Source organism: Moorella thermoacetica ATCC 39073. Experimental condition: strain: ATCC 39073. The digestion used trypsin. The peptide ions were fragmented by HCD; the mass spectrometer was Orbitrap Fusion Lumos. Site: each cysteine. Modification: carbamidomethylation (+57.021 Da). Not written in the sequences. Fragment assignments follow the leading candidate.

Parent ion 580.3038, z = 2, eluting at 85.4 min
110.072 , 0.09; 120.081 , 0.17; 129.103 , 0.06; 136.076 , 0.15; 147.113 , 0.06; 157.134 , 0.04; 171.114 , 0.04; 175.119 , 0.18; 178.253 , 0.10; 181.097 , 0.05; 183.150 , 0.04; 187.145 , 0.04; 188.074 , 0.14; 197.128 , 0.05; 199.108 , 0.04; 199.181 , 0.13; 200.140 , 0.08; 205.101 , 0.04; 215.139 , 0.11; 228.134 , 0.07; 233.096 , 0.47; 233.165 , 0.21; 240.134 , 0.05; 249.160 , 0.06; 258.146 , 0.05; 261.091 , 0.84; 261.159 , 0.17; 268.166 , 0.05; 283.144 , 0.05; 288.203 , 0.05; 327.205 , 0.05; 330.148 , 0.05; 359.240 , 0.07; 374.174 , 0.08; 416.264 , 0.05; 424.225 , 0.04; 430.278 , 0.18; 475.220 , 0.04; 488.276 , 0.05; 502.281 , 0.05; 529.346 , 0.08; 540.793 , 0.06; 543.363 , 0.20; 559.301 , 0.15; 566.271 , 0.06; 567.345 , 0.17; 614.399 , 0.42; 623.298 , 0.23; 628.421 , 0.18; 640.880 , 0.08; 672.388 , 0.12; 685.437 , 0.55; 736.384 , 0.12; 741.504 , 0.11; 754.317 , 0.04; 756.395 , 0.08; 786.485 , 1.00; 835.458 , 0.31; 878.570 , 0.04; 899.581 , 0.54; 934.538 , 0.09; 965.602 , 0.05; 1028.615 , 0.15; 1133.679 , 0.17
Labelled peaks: 120.081 imm. F; 136.076 imm. Y; 175.119 y1; 233.165 a2; 261.159 b2; 424.225 b3; 502.281 y4-CH4SO; 559.301 y5-CH4SO; 566.271 y4; 623.298 y5; 672.388 y6-CH4SO; 736.384 y6
First choice: LFYLGPM[Oxidation]FR
Probability correct: 90%
Chemical formula: C57H82N12O12S | Calculated monoisotopic mass: 1158.5896 Da | Precursor error: +3.0 ppm | Intensity explained: 17% | Observed mass: 1158.593 Da
Looks chimeric with: MEITAAIAALR/2 at m/z 580.33, with 261.091 b2; 288.203 y2; 359.240 y3; 374.174 b3; 430.278 y4; 475.220 b4; 543.363 y5; 614.399 y6; 685.437 y7; 786.485 y8; 1028.615 y10